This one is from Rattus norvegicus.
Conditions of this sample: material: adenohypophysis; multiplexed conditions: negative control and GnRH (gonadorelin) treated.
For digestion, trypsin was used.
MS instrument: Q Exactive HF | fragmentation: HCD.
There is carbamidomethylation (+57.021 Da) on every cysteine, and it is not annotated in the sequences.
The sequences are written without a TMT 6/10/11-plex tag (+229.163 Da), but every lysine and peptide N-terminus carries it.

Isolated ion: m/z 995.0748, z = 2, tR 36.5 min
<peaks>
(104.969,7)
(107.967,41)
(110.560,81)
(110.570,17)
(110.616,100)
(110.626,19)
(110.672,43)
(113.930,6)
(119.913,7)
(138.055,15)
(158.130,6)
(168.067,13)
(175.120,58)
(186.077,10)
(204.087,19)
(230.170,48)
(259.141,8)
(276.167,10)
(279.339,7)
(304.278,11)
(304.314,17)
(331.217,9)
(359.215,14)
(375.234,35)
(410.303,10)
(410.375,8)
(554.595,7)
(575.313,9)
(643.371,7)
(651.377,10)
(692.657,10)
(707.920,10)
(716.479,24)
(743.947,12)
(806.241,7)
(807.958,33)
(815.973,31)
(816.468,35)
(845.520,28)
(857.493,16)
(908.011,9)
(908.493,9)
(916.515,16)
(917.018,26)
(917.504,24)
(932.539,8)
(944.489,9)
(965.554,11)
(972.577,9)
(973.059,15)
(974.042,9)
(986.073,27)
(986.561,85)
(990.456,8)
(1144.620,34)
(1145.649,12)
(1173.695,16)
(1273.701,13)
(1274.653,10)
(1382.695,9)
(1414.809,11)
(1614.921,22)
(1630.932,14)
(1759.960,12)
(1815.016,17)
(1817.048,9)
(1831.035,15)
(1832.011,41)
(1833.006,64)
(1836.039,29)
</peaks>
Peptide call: EKESLQQLAEVTR
Confidence: 0.99
Other candidates: n/a
PTMs: only the fixed ones; Chemical formula: C80[13C]8H151N21[15N]2O28; Theoretical neutral mass: 1988.1308 Da; Explained intensity: 43%; Source protein: Glucosidase 2 subunit beta (Prkcsh, F7EM53); Residues: 122-134; Protein's organism: Rattus norvegicus; Residues the ladder does not order: L5-Q6, A9-E10
Matched peaks:
m/z 175.120: y_1
m/z 230.170: tag ion
m/z 259.141: y_2-NH3
m/z 276.167: y_2
m/z 331.217: a_1
m/z 359.215: b_1
m/z 375.234: y_3
m/z 575.313: y_5
m/z 651.377: b_7++
m/z 707.920: b_8++
m/z 716.479: b_2
m/z 807.958: b_10++
m/z 815.973: y_12++
m/z 816.468: y_7
m/z 845.520: b_3
m/z 857.493: b_11++
m/z 908.011: b_12++
m/z 932.539: b_4
m/z 986.073: prec-H2O++
m/z 986.561: prec-NH3++
m/z 1144.620: y_10
m/z 1173.695: b_6
m/z 1414.809: b_8
m/z 1614.921: b_10
m/z 1630.932: y_12
m/z 1815.016: b_12